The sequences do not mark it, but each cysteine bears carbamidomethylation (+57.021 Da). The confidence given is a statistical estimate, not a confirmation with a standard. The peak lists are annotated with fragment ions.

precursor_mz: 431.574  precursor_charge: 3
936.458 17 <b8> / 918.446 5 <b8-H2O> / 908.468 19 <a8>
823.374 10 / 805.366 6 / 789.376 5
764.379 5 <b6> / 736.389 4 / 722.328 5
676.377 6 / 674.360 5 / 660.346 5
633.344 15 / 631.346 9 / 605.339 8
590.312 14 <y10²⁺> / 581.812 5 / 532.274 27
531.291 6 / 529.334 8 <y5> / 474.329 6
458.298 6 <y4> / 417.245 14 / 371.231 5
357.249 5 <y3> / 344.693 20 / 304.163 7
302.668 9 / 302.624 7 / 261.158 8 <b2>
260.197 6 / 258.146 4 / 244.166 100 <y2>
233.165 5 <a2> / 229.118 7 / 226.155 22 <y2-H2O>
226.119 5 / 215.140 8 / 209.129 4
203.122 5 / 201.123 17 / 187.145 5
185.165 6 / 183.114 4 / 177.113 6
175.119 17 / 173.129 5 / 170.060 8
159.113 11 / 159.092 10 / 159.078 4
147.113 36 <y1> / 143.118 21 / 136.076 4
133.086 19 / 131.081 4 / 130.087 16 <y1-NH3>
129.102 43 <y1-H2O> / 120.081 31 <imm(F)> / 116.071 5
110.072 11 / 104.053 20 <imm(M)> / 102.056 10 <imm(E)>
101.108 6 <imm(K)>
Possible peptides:
1. IFRESMATLPK (99%)
Elemental formula: C58H97N15O16S
Monoisotopic mass: 1291.6958 Da
Intensity explained: 50%
Cleavages seen: 7 of 10
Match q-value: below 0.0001
Protein: Ornithine aminotransferase (EmuJ_001032200, U6I0U1)
Location: 327-337
Organism: Echinococcus multilocularis
Neutral mass: 1291.700 Da

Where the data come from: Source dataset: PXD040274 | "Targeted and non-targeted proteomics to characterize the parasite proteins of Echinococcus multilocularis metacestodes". Biological source: Echinococcus multilocularis. The peptides come from proteins digested with trypsin. Fragmentation technique: HCD.